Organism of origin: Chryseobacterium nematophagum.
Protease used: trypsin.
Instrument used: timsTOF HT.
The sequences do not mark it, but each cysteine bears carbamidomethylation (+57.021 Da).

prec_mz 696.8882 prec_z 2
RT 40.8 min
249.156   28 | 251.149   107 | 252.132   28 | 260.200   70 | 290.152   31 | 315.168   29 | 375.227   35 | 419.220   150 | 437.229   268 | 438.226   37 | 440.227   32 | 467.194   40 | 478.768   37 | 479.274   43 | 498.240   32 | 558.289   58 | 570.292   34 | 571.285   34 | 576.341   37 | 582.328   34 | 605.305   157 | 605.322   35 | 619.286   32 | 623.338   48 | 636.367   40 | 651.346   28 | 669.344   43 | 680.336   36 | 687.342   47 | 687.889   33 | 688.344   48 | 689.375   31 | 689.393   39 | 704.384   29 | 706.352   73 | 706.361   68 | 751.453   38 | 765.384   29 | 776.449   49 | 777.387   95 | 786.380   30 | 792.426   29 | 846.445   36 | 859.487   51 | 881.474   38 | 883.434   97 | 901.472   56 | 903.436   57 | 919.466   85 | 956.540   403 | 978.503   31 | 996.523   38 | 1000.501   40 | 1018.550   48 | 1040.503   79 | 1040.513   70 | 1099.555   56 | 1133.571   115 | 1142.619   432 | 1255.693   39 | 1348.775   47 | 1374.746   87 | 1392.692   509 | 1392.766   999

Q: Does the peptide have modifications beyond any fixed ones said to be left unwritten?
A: No.

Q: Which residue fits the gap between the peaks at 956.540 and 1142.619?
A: Gap of 186.079 observed, consistent with residue mass 186.079 for tryptophan (W).

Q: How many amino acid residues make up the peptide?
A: Length: 12 residues.

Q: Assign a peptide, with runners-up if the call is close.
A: HLWPGLNTVDIK
Assignment confidence: 99%

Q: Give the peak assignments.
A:
1392.766	parent
1142.619	y10
956.540	y9
437.229	b3
419.220	b3-H2O
1133.571	b10
251.149	b2
919.466	b8
260.200	y2
558.289	b10-H2O++
901.472	b8-H2O
859.487	y8
1018.550	b9
479.274	y9++ M+1
1255.693	y11
478.768	y9++
375.227	y3
582.328	int PGLNTV
687.889	parent-H2O++
689.375	y6
315.168	int NTV
704.384	b6

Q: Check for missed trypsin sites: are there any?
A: None.